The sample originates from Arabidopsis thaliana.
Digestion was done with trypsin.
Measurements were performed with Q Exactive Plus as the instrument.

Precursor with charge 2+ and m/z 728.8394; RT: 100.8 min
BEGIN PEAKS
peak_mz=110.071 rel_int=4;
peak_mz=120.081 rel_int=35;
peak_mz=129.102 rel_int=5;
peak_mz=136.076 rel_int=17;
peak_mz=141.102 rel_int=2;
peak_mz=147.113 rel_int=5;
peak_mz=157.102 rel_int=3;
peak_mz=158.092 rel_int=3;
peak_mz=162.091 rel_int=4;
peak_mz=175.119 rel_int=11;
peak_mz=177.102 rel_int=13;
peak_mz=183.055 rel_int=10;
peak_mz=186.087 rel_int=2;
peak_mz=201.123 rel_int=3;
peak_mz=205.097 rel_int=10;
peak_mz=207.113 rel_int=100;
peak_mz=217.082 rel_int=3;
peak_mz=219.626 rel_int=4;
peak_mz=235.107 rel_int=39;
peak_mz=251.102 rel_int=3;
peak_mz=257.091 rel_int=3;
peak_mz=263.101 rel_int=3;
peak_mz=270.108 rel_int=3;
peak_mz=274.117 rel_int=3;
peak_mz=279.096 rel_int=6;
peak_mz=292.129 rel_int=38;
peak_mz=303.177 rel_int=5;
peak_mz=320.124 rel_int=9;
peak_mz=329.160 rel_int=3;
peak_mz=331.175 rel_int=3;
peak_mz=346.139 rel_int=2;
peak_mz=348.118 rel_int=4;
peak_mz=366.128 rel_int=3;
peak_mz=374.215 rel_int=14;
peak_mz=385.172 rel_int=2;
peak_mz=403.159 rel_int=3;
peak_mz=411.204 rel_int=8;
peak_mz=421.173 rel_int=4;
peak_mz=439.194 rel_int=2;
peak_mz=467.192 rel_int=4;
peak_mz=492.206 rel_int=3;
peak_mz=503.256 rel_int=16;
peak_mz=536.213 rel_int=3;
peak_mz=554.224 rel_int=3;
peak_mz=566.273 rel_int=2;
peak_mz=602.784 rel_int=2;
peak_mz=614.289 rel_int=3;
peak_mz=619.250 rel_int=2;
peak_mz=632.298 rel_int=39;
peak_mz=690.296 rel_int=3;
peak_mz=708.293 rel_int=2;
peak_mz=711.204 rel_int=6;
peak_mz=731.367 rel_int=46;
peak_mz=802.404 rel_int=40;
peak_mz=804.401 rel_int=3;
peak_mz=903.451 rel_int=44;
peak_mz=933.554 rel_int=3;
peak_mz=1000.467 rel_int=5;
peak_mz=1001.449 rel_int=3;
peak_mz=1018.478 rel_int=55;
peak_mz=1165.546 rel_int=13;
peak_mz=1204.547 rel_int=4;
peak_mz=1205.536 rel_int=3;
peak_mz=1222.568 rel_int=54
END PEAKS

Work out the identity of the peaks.
175.12 y1+ +R; 303.18 y2+ +Q; 374.22 y3+ +A; 503.26 y4+ +E; 632.30 y5+ +E; 731.37 y6+ +V; 802.40 y7+ +A; 903.45 y8+ +T; 1018.48 y9+ +D; 1165.55 y10+ +F; 1222.57 y11+ +G; 235.11 b2+ +SF; 292.13 b3+ +G; 439.19 b4+ +F; 554.22 b5+ +D; 158.09 y1-NH3+; 614.29 y5-H2O+; 1000.47 y9-H2O+; 1001.45 y9-NH3+; 1204.55 y11-H2O+; 1205.54 y11-NH3+; 602.78 y11-H2O++; 274.12 b3-H2O+; 536.21 b5-H2O+; 708.29 b7-H2O+; 207.11 a2+; 411.20 a4+; 177.10 int. FG-CO; 205.10 int. FG; 217.08 int. DT; 263.10 int. FD; 320.12 int. GFD; 421.17 int. GFDT; 467.19 int. FGFD; 120.08 F immonium

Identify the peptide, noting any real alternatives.
SFGFDTAVEEAQR
Posterior probability: 99%

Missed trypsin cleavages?
No site was missed.

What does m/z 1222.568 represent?
The signal at m/z 1222.568 corresponds to y11+, namely the last 11 residues (GFDTAVEEAQR), charge 1+.

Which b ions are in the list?
b2, b3, b4 and b5.